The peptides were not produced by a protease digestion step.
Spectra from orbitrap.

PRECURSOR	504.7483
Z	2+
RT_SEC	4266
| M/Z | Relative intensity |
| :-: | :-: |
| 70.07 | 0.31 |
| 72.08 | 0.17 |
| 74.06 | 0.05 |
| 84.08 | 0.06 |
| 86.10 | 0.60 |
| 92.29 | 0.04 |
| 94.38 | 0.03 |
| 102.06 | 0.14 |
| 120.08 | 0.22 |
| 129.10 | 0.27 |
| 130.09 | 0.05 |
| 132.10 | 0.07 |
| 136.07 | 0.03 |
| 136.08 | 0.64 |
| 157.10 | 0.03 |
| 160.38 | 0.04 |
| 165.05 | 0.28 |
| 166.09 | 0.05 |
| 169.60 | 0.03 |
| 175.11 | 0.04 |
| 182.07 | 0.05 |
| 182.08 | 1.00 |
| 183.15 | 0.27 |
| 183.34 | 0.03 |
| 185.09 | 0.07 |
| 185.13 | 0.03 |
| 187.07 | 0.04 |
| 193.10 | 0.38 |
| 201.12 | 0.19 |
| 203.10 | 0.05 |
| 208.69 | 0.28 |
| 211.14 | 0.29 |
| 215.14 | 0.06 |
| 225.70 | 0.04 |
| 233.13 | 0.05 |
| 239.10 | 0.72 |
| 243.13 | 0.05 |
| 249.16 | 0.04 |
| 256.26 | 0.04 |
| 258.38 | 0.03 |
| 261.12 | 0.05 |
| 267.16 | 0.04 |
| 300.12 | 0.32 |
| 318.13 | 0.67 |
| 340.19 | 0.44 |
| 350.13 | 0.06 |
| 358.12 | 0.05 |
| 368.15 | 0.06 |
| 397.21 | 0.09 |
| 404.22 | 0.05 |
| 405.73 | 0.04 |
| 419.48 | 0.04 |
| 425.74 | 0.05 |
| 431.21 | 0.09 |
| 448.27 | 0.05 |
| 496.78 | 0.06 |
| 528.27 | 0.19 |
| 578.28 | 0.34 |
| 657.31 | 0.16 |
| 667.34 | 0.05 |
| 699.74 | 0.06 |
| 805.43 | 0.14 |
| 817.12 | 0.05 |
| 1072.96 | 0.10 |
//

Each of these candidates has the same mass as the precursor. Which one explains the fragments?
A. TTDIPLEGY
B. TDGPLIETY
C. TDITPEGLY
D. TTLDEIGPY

A: TTDIPLEGY. The counts of b and y ions that match are 8 for A, 1 for B, 5 for C and 4 for D.

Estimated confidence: 99%
Assigned peaks:
70.07,imm(P)
74.06,a1
86.10,imm(L/I)
102.06,imm(E)
136.08,imm(Y)
175.11,a2
182.08,y1
183.15,internal IP-CO
185.09,b2-H2O
187.07,internal EG
203.10,b2
211.14,internal IP
215.14,internal LE-CO
239.10,y2
243.13,internal LE
300.12,b3-H2O
318.13,b3
340.19,internal PLE
350.13,y3-H2O
368.15,y3
397.21,internal PLEG
431.21,b4
528.27,b5
578.28,y5